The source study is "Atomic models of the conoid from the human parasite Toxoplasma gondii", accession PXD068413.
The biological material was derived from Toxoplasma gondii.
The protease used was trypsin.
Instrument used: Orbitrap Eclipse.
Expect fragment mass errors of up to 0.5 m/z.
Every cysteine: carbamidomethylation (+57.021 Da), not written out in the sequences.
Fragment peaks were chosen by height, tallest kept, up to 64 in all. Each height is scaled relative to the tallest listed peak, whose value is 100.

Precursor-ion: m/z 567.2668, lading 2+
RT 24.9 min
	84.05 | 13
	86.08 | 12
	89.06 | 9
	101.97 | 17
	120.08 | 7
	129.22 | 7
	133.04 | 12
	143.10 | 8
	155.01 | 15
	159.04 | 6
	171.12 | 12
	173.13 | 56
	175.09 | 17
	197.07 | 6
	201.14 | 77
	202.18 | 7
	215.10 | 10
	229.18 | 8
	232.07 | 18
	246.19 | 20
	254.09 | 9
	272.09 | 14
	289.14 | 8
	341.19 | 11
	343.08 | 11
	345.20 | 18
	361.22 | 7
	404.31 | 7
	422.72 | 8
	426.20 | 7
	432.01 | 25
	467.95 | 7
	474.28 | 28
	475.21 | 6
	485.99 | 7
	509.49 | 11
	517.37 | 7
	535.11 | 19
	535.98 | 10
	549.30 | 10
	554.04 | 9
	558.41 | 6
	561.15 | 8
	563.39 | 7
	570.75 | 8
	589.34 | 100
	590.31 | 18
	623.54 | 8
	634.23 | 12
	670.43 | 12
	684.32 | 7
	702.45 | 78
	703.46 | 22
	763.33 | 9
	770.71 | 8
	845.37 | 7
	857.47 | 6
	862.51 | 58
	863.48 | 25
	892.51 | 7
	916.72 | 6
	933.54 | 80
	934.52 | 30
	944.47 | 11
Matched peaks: 175.09 [y1 +R], 246.19 [y2 +A], 345.20 [y3 +V], 474.28 [y4 +E], 589.34 [y5 +D], 702.45 [y6 +I], 862.51 [y7 +C], 933.54 [y8 +A], 201.14 [b2 +AE], 272.09 [b3 +A], 229.18 [y2-NH3], 684.32 [y6-H2O], 845.37 [y7-NH3], 254.09 [b3-H2O], 173.13 [a2], 404.31 [a4], 517.37 [a5], 432.01 [b4 or y7²⁺], 558.41 [precursor-H2O²⁺], 86.08 [immonium L/I], 475.21 [y4 M+1], 590.31 [y5 M+1], 703.46 [y6 M+1], 863.48 [y7 M+1], 934.52 [y8 M+1]
Candidates, best first:
- AEACIDEVAR | firm
Mods: only the fixed ones; Formula: C45H76N14O18S; Calculated monoisotopic mass: 1132.5183 Da; Share of listed intensity explained: 66%; Protein match: Glycerol-3-phosphate dehydrogenase (TGME49_263730, S8GML9); Protein positions: 607-616; Species: Toxoplasma gondii; Precursor neutral mass: 1132.519 Da; Order not shown by the fragments: A1-E2